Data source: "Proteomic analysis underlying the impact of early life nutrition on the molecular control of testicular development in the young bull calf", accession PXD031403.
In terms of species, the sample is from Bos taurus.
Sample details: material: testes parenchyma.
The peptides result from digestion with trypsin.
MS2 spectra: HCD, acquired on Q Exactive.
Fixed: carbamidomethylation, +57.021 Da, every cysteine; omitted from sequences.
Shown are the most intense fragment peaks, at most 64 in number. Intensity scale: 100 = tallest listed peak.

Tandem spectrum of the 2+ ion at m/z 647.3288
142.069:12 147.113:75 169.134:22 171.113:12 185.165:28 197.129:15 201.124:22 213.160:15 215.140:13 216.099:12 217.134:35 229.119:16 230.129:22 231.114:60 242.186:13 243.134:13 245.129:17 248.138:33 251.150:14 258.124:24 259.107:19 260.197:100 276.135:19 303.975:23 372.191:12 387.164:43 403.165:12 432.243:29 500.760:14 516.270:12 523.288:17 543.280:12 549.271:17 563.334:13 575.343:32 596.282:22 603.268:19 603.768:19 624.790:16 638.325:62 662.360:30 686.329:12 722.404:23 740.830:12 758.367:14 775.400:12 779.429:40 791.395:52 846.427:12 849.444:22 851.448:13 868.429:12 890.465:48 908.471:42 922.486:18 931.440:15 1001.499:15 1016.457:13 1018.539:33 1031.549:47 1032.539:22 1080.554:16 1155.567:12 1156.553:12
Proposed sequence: QFQVELCELK [confident, 99%]
Calculated monoisotopic mass: 1292.6435 Da
Precursor error: -0.3 ppm
Intensity explained: 38%
Species: Bos taurus
Measured neutral mass: 1292.643 Da
What each peak is:
142.069 12 ?
147.113 75 y(1)
169.134 22 ?
171.113 12 ?
185.165 28 ?
197.129 15 ?
201.124 22 ?
213.160 15 ?
215.140 13 ?
216.099 12 ?
217.134 35 ?
229.119 16 ?
230.129 22 ?
231.114 60 ?
242.186 13 y(2)-H2O
243.134 13 ?
245.129 17 ?
248.138 33 a(2)
251.150 14 ?
258.124 24 b(2)-H2O
259.107 19 b(2)-NH3
260.197 100 y(2)
276.135 19 b(2)
303.975 23 ?
372.191 12 ?
387.164 43 b(3)-NH3
403.165 12 int ELC
432.243 29 ?
500.760 14 y(8)-H2O²⁺
516.270 12 ?
523.288 17 ?
543.280 12 ?
549.271 17 y(4)
563.334 13 ?
575.343 32 ?
596.282 22 ?
603.268 19 ?
603.768 19 ?
624.790 16 ?
638.325 62 precursor-H2O²⁺
662.360 30 y(5)
686.329 12 ?
722.404 23 ?
740.830 12 ?
758.367 14 ?
775.400 12 ?
779.429 40 ?
791.395 52 y(6)
846.427 12 ?
849.444 22 ?
851.448 13 ?
868.429 12 ?
890.465 48 y(7)
908.471 42 ?
922.486 18 ?
931.440 15 ?
1001.499 15 y(8)-NH3
1016.457 13 b(8)-H2O
1018.539 33 ?
1031.549 47 ?
1032.539 22 ?
1080.554 16 ?
1155.567 12 ?
1156.553 12 ?